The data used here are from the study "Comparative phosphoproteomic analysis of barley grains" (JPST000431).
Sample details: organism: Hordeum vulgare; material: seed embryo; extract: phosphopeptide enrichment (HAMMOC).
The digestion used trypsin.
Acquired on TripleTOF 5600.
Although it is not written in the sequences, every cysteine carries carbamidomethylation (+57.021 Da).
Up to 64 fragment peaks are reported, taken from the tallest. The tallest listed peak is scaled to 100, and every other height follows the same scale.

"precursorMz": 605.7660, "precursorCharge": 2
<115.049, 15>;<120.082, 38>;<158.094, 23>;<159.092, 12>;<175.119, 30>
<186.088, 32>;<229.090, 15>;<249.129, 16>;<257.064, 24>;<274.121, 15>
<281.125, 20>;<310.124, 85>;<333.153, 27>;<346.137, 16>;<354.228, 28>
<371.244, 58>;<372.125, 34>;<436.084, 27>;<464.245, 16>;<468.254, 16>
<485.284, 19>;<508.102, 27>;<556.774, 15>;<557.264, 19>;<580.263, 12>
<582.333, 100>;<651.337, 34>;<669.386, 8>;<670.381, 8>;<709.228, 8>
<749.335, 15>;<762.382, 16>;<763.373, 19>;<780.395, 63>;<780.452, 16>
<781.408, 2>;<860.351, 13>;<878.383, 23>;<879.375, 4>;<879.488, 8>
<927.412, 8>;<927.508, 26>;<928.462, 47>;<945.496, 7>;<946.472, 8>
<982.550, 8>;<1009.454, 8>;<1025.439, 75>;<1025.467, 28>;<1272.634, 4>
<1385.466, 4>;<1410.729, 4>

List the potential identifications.
NAFES[Phospho]PNPVR
Reliability: secure
Other contenders: n/a

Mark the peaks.
y1: 175.12
y3: 371.24
y4: 485.28
y5: 582.33
y6: 749.34
y7: 878.38
y8: 1025.44
b2: 186.09
b3: 333.15
y4-NH3: 468.25
y7-H3PO4: 780.40
y7-H2O: 860.35
y8-H3PO4²⁺: 464.25
b6-NH3: 709.23
a2: 158.09
precursor-H3PO4²⁺: 556.77
Imm-F: 120.08

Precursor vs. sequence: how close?
The calculated m/z equals 605.7663; accordingly, the error equals -0.4 ppm.